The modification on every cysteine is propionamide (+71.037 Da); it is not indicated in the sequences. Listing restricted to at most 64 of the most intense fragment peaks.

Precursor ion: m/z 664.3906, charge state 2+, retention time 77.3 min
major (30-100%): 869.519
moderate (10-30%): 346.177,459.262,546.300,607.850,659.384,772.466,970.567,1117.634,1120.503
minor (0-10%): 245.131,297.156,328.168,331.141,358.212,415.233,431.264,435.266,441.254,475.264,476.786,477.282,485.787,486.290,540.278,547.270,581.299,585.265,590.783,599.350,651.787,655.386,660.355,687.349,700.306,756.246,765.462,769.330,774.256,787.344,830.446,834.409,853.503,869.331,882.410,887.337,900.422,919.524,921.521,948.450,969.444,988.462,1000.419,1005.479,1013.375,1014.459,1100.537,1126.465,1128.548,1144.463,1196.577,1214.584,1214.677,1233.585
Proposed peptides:
1. LPFTPILASVNR [very strong]
PTMs: none; Elemental formula: C62H102N16O16; Explained intensity: 65%; Bond coverage: 8 of 11; Protein: Choline transporter-like protein 1 (SLC44A1, Q8WWI5); Position in protein: 423-434; Observed mass: 1326.767 Da; Specificity: one end was not made by the enzyme; Residues whose order the peaks leave open: S9-R12
Fragment assignments:
mz,ion
328.168,internal PFT-18
346.177,internal PFT
358.212,b3
431.264,a4
435.266,y8^2
441.254,b4-18
459.262,b4
475.264,y4
476.786,y9-18^2
485.787,y9^2
486.290,y9^2 M+1
546.300,y5
607.850,y11^2
655.386,precursor-18^2
659.384,y6
772.466,y7
869.519,y8
970.567,y9
1117.634,y10
1214.677,y11

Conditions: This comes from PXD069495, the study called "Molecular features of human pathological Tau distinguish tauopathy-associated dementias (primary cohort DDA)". Organism: Homo sapiens. Sample conditions: material: cerebral cortex; clinical group: chronic traumatic encephalopathy; extract: sarkosyl-insoluble fraction. The proteins had been digested by trypsin. Data were collected on timsTOF Pro.